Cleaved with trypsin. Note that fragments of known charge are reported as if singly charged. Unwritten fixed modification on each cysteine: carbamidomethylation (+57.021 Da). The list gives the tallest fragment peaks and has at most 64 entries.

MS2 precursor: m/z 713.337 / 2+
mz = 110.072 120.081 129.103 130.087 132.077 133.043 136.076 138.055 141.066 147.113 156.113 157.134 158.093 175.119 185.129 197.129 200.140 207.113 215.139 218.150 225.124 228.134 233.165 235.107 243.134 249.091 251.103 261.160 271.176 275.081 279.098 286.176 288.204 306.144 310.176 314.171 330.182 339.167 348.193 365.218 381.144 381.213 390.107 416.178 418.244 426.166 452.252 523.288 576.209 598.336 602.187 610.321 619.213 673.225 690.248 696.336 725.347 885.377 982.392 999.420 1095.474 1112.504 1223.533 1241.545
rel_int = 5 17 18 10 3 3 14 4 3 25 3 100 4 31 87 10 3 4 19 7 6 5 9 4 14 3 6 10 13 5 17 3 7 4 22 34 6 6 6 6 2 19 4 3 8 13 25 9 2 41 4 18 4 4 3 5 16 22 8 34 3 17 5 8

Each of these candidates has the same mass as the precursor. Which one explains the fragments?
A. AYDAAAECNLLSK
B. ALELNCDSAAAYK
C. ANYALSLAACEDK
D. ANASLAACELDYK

The peptide is ALELNCDSAAAYK (B).

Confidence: very high, 99%
Explained peaks: y(1)-H2O at 129.103, y(1)-NH3 at 130.087, Imm-C(cam) at 133.043, Imm-Y at 136.076, y(1) at 147.113, a(2) at 157.134, b(2) at 185.129, int(LN-CO) at 200.140, int(AY-CO) at 207.113, int(LE-CO) at 215.139, int(LE-H2O) at 225.124, int(LN) at 228.134, int(AY) at 235.107, int(LE) at 243.134, int(NC) at 275.081, a(3) at 286.176, int(AAY) at 306.144, y(2) at 310.176, b(3) at 314.171, y(3) at 381.213, int(NCD) at 390.107, y(4) at 452.252, y(5) at 523.288, y(6) at 610.321, y(7) at 725.347, y(8) at 885.377, y(9)-NH3 at 982.392, y(9) at 999.420, y(10)-NH3 at 1095.474, y(10) at 1112.504, y(11)-H2O at 1223.533, y(11) at 1241.545